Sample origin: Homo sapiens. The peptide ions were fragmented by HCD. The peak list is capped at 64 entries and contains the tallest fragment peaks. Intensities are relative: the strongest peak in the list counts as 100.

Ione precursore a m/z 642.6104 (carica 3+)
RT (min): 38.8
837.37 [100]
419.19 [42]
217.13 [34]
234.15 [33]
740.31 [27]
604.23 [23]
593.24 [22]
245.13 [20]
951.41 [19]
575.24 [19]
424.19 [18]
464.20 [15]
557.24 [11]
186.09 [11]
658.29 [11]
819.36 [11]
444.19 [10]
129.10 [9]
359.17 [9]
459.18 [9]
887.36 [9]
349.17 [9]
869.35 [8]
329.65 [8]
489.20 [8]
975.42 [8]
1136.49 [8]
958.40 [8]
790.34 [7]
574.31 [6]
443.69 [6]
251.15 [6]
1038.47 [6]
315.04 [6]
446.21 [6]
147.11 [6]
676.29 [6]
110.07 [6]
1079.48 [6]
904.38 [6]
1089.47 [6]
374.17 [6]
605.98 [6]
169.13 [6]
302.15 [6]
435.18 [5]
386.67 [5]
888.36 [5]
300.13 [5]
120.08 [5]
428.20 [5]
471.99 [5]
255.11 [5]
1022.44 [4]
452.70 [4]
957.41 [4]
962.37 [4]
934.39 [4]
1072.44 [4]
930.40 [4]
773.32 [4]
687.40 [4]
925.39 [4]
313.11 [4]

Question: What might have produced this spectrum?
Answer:
* PFGGSETNGGANPFEDDSK: 99%

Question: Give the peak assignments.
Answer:
mz,ion
120.08,immonium F
129.10,y1-H2O
147.11,y1
186.09,int. AN
217.13,a2
234.15,y2
245.13,b2
300.13,int. NGGA
302.15,b3
349.17,y3
359.17,b4
374.17,int. PFE
419.19,y7²⁺
428.20,b5-H2O
446.21,b5
464.20,y4
489.20,int. PFED
557.24,b6-H2O
575.24,b6
593.24,y5
604.23,int. PFEDD
658.29,b7-H2O
676.29,b7
740.31,y6
773.32,b8-NH3
790.34,b8
819.36,y7-H2O
837.37,y7
887.36,b10-NH3
904.38,b10
934.39,y8-NH3
951.41,y8
957.41,b11-H2O
958.40,b11-NH3
975.42,b11
1022.44,y9
1072.44,b12-NH3
1079.48,y10
1089.47,b12
1136.49,y11

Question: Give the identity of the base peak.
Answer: m/z 837.37, ion y7, the last 7 residues (PFEDDSK), charge 1+.